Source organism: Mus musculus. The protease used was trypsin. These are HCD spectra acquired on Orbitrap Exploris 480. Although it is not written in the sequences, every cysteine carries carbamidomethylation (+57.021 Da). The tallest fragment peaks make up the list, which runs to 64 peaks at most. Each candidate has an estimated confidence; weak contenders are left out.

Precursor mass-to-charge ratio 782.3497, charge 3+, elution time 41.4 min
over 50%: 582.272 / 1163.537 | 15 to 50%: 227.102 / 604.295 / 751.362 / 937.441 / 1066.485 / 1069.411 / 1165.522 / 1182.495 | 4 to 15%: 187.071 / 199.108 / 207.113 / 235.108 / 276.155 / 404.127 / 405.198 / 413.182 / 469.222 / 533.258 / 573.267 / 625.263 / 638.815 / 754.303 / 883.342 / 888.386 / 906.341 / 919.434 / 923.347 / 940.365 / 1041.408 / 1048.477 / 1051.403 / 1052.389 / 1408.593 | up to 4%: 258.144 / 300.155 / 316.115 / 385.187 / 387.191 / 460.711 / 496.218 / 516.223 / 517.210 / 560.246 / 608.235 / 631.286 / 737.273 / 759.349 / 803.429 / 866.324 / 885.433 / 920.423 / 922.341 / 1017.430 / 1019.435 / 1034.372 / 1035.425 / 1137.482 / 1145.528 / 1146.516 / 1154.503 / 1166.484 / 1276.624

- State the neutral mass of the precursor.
  Neutral mass: 2344.027 Da; formula: (m/z − 1.00728) × 3.

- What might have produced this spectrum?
  YAFNEEEGELPEWFAQEEK
Confidence in the match: almost certain, 99%
Other possibilities: n/a

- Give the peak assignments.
  y2: 276.155
y3: 405.198
y4: 533.258
y5: 604.295
y6: 751.362
y7: 937.441
y7(2+): 469.222
y8: 1066.485
y9: 1163.537
y9(2+): 582.272
y10: 1276.624
y10(2+): 638.815
b2: 235.108
b4: 496.218
b5: 625.263
b6: 754.303
b7: 883.342
b8: 940.365
b9: 1069.411
b10: 1182.495
b12: 1408.593
y2-H2O: 258.144
y3-H2O: 387.191
y7-H2O: 919.434
y7-NH3: 920.423
y7-NH3(2+): 460.711
y8-H2O: 1048.477
y9-H2O: 1145.528
y9-NH3: 1146.516
y9-H2O(2+): 573.267
b5-NH3: 608.235
b6-NH3: 737.273
b7-NH3: 866.324
b8-NH3: 923.347
b9-H2O: 1051.403
b9-NH3: 1052.389
a2: 207.113
a10: 1154.503
internal-EG: 187.071
internal-PE-CO: 199.108
internal-PE: 227.102
internal-GEL: 300.155
internal-EEG: 316.115
internal-PEW: 413.182
internal-PEWFA: 631.286
internal-PEWFAQ: 759.349

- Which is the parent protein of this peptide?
  pre-rRNA 2'-O-ribose RNA methyltransferase FTSJ3 (Ftsj3, Q9DBE9), residues 683 to 701.

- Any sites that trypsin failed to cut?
  None.